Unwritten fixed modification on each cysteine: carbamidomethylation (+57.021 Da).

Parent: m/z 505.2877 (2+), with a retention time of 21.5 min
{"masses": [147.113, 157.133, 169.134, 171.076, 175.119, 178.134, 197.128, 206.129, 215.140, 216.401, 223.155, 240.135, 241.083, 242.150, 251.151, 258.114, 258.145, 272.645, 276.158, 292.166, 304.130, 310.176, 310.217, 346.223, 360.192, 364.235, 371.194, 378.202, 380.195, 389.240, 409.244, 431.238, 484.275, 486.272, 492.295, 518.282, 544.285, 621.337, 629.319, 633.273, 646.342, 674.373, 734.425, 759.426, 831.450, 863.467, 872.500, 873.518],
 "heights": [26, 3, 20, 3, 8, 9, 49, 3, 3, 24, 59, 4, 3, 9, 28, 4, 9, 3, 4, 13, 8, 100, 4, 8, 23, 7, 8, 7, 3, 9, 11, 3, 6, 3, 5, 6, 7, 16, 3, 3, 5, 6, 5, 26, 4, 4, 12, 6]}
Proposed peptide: HIIQELEK
Match confidence: 99%
Chemical formula: C45H76N12O14; Calculated monoisotopic mass: 1008.5604 Da; Explained intensity: 42%; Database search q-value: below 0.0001; Measured neutral mass: 1008.561 Da
Fragment assignments: y1 at 147.11 | y2 at 276.16 | y3 at 389.24 | y4 at 518.28 | y5 at 646.34 | y6 at 759.43 | y7 at 872.50 | b2 at 251.15 | b3 at 364.24 | b4 at 492.30 | b5 at 621.34 | b6 at 734.43 | b7 at 863.47 | y2-H2O at 258.15 | y5-NH3 at 629.32 | b3-H2O at 346.22 | a2 at 223.16 | int. IQE at 371.19 | int. IIQE at 484.28

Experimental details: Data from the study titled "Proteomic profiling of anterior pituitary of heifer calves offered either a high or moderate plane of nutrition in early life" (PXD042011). The sample derives from Bos taurus. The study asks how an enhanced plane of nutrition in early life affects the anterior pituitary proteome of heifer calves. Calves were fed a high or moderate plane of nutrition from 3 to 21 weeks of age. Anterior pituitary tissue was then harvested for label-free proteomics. Experimental condition: material: anterior pituitary; time: 21 weeks of age. Proteins were subjected to digestion with trypsin. Run on Q Exactive HF, fragmented with HCD.